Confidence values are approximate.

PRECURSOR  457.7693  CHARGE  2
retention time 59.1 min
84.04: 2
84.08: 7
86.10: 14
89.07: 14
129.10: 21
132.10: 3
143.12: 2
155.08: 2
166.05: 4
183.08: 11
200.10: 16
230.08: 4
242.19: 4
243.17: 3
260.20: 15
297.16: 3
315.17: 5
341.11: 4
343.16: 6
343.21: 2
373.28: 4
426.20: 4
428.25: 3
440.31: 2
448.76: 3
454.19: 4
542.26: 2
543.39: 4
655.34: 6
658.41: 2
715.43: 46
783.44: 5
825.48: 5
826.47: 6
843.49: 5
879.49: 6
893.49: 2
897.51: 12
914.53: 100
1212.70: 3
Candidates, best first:
1. AQGDGLIKL | 99%
Modified residues: none; Monoisotopic mass: 913.5233 Da; Precursor mass error: +0.8 ppm; Cleavages seen: 7 of 8; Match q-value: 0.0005; Taxon: Homo sapiens; Neutral mass: 913.524 Da; Order not shown by the fragments: G5-L6
Fragment annotation:
84.04 → imm Q-NH3
84.08 → imm K-NH3
86.10 → imm L/I
132.10 → y1
183.08 → b2-NH3
200.10 → b2
230.08 → GDG internal
242.19 → y2-H2O
243.17 → y2-NH3
260.20 → y2
343.16 → GDGL internal
373.28 → y3
448.76 → p-H2O²⁺
542.26 → b6
543.39 → y5
655.34 → b7
658.41 → y6
715.43 → y7
783.44 → b8
825.48 → y8-H2O
826.47 → y8-NH3
843.49 → y8
914.53 → p

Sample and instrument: In terms of species, the sample is from Homo sapiens. Recorded for this sample: run type: fraction series; strain: SK-N-MC expressing HLA-A*02:01; material: cells; health: Ewing sarcoma; treatment: untreated; extract: HLA class I peptides (bb7.2 immunoprecipitation); fraction: 2. The peptides under study were measured in the absence of a protease digestion step. Instrument: Orbitrap Fusion.